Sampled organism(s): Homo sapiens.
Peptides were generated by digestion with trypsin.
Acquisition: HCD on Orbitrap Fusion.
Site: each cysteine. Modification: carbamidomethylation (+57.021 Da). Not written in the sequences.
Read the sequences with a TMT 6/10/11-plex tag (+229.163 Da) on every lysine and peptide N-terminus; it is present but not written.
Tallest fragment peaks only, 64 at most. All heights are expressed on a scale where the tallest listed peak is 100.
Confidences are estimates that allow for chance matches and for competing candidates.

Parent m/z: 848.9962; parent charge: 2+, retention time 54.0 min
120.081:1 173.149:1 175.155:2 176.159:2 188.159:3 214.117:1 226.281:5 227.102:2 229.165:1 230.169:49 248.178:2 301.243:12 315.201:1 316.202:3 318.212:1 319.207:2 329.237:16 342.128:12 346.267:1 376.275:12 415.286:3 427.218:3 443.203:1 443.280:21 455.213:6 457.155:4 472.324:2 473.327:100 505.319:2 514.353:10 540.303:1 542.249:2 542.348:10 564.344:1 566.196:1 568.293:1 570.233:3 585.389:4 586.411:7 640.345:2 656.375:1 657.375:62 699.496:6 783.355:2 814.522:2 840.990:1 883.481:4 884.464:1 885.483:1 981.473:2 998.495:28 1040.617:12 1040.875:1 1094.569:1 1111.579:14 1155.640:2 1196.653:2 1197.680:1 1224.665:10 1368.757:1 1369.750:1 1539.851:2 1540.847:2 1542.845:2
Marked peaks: 376.275 (y1 +K), 473.327 (y2 +P), 586.411 (y3 +I), 699.496 (y4 +L), 814.522 (y5 +D), 1040.617 (y7 +PE), 1155.640 (y8 +D), 1368.757 (y10 +NV), 329.237 (b1 +V), 443.280 (b2 +N), 542.348 (b3 +V), 657.375 (b4 +D), 998.495 (b7 +PED), 1111.579 (b8 +L), 1224.665 (b9 +I), 640.345 (b4-NH3), 981.473 (b7-NH3), 301.243 (a1), 415.286 (a2), 514.353 (a3), 214.117 (internal NV), 227.102 (internal PE), 342.128 (internal DPE), 455.213 (internal PEDL), 457.155 (internal DPED), 568.293 (internal PEDLI), 230.169 (cleaved tag), 1369.750 (y10 isotope)
Potential peptides:
1. VNVDPEDLIPK (99%)
Modifications: only the fixed ones | Elemental formula: C71[13C]8H131N15[15N]2O23 | Monoisotopic mass: 1695.9813 Da | Mass error: -2.0 ppm | Bond coverage: 9 of 10 | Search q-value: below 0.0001 | Source protein: Ribosome biogenesis protein BOP1 (BOP1, Q14137) | Residues: 381-391 | Measured neutral mass: 1695.978 Da | Stretches of unproven order: P5-E6